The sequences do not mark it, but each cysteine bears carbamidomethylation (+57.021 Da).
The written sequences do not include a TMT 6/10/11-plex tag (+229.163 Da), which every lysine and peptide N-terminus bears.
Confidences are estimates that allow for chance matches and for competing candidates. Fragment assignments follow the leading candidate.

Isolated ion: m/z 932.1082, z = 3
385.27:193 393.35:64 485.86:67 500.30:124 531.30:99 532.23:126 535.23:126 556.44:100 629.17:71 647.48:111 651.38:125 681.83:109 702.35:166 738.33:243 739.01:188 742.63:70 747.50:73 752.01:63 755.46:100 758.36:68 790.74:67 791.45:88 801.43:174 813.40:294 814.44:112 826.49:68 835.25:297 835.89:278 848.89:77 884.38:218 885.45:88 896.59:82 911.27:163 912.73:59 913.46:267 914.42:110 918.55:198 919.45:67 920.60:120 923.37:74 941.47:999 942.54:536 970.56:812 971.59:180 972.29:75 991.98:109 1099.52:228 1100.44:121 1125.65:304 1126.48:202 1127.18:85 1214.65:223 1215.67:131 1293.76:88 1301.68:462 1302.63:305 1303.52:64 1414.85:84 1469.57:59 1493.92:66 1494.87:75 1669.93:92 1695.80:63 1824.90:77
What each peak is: y3 at 385.27, b1 at 393.35, y8++ at 485.86, y4 at 500.30, b2 at 556.44, y5 at 629.17, b9++ at 647.48, y11++ at 651.38, b11++ at 747.50, y6 at 758.36, b4 at 813.40, b4 13C at 814.44, y15-H2O++ at 826.49, y15++ at 835.25, b13++ at 848.89, y17-H2O++ at 918.55, b5-H2O at 923.37, b5 at 941.47, b5 13C at 942.54, y8 at 970.56, y8 13C at 971.59, y9 at 1099.52, y9 13C at 1100.44, b7 at 1125.65, b7 13C at 1126.48, y10 at 1214.65, y10 13C at 1215.67, b9 at 1293.76, y11 at 1301.68, y11 13C at 1302.63, y12 at 1414.85, b11 at 1493.92, b11 13C at 1494.87, y15 at 1669.93, b13 at 1695.80, b14 at 1824.90
Match: YYWAQPSPASISDEPDEEDPIR
Conf.: confident, 99%
Also possible: nothing close
Elemental formula: C122[13C]4H181N28[15N]O43 | Calculated monoisotopic mass: 2793.2973 Da | Precursor error: +2.0 ppm | Explained intensity: 67% | Backbone bonds with an ion: 15 of 21 | Protein match: F-box domain-containing protein (PAPYR_3678, A0ABQ8URD8) | Measured neutral mass: 2793.303 Da | Residues the ladder does not order: W3-A4, P6-S7, P8-A9, P15-D16, P20-R22

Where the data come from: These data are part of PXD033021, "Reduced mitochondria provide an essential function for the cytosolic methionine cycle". The specimen is from Paratrimastix pyriformis. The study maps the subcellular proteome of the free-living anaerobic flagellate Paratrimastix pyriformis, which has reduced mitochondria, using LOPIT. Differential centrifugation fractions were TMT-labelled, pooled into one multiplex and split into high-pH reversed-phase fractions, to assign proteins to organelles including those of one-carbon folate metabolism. Sample details: material: cells; tmt channels: differential centrifugation subcellular fractions (LOPIT). Cleavage enzyme: trypsin. MS/MS on Orbitrap Fusion, fragmentation by CID. MS2 resolution: low (0.5 m/z tolerance).